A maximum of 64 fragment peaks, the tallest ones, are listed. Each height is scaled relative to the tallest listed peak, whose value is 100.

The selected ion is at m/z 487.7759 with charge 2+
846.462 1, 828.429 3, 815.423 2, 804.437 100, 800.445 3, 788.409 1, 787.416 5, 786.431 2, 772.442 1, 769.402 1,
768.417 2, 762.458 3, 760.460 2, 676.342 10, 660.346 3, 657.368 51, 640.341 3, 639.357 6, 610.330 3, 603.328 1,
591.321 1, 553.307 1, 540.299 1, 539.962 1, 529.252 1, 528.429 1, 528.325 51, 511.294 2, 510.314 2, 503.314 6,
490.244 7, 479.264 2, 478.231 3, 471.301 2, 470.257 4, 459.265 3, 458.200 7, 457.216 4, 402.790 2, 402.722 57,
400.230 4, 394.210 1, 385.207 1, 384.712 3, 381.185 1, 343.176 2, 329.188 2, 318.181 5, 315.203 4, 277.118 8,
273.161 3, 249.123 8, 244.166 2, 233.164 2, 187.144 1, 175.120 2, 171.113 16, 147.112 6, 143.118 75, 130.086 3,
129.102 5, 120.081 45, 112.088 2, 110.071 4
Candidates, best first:
* GIFEGRPAK | 0.99
Molecular formula: C44H71N13O12
Cleavages seen: 7 of 8
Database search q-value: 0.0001
Measured neutral mass: 973.537 Da
Labelled peaks: 147.112 y(1)+, 315.203 y(3)+, 471.301 y(4)+, 528.325 y(5)+, 657.368 y(6)+, 329.188 y(6)++, 804.437 y(7)+, 402.722 y(7)++, 459.265 y(8)++, 171.113 b(2)+, 318.181 b(3)+, 660.346 b(6)+, 828.429 b(8)+, 129.102 y(1)-H2O+, 130.086 y(1)-NH3+, 511.294 y(5)-NH3+, 639.357 y(6)-H2O+, 640.341 y(6)-NH3+, 786.431 y(7)-H2O+, 787.416 y(7)-NH3+, 394.210 y(7)-NH3++, 143.118 a(2)+, 800.445 a(8)+, 479.264 p-NH3++, 249.123 int FE-CO, 277.118 int FE, 490.244 int FEGR, 112.088 R-NH3 immonium, 120.081 F immonium

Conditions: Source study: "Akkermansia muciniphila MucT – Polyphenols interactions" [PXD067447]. Material from Akkermansia muciniphila ATCC BAA-835 was analysed. The sample: strain: MucT (ATCC BAA-835); material: cells; medium: basal medium; treatment: vehicle control; time: 12 h. Digestion: trypsin. Note that the data were acquired on Orbitrap Exploris 480 with HCD fragmentation.